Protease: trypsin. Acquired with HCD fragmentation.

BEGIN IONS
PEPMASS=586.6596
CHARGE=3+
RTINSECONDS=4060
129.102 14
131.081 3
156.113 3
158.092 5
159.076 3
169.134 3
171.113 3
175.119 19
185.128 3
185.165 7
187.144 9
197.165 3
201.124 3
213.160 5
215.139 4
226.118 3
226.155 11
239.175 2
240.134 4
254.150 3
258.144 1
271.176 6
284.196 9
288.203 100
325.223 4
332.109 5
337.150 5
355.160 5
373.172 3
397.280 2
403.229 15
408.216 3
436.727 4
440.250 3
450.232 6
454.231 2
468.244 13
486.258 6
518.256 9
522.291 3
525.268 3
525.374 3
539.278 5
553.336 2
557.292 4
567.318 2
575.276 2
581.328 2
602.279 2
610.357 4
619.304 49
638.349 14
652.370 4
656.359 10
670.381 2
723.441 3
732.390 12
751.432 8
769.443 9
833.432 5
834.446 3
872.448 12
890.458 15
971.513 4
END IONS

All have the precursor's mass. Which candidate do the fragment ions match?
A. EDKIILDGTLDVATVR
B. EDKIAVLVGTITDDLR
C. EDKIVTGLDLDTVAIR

B, namely EDKIAVLVGTITDDLR. Matched b and y ions by option: 3 for A, 13 for B and 5 for C.

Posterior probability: 98%
Annotation:
131.081  int. GT-CO
158.092  y1-NH3
159.076  int. GT
171.113  int. AV
175.119  y1
185.128  int. IA
185.165  int. VL-CO
187.144  int. TI-CO
213.160  int. VL
215.139  int. TI
240.134  int. VGT-H2O
258.144  int. VGT
271.176  y2-NH3
284.196  int. IAV
288.203  y2
332.109  int. TDD
355.160  b3-H2O
373.172  b3
397.280  int. IAVL
403.229  y3
408.216  y7-H2O++
436.727  y8-H2O++
468.244  b4-H2O
486.258  b4
518.256  y4
539.278  b5-H2O
557.292  b5
602.279  y5-NH3
619.304  y5
638.349  b6-H2O
656.359  b6
732.390  y6
751.432  b7-H2O
769.443  b7
833.432  y7
872.448  y8-H2O
890.458  y8
971.513  y9-H2O